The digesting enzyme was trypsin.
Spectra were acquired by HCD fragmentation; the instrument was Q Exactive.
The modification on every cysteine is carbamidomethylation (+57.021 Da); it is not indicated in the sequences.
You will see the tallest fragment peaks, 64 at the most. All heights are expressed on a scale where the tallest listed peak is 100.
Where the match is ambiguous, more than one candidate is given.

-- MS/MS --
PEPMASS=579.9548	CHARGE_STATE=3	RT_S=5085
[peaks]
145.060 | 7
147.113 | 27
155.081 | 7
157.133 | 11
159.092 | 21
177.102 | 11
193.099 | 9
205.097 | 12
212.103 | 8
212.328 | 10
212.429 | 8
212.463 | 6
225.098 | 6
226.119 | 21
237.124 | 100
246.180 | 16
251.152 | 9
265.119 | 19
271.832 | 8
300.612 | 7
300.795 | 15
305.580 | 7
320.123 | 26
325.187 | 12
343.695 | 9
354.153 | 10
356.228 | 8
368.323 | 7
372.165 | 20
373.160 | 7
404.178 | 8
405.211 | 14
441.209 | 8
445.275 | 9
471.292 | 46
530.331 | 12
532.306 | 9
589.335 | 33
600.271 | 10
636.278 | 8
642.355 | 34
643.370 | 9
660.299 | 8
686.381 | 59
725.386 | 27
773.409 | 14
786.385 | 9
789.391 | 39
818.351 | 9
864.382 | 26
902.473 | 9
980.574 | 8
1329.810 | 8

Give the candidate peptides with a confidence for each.
- FGDLSSASAIM(ox)GNPQVK (0.99)

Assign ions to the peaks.
147.113: y1, 177.102: a2, 205.097: b2, 246.180: y2, 320.123: b3, 325.187: int(PQV), 356.228: y3-H2O, 471.292: y4, 642.355: y6, 660.299: b7-H2O, 789.391: y7, 902.473: y8
Probably mixed in: TYFSHIDVSPGSAQVK, 3+, precursor 579.29. Ions: 265.119: b2, 445.275: y4, 532.306: y5, 636.278: b5, 686.381: y7, 773.409: y8, 864.382: b7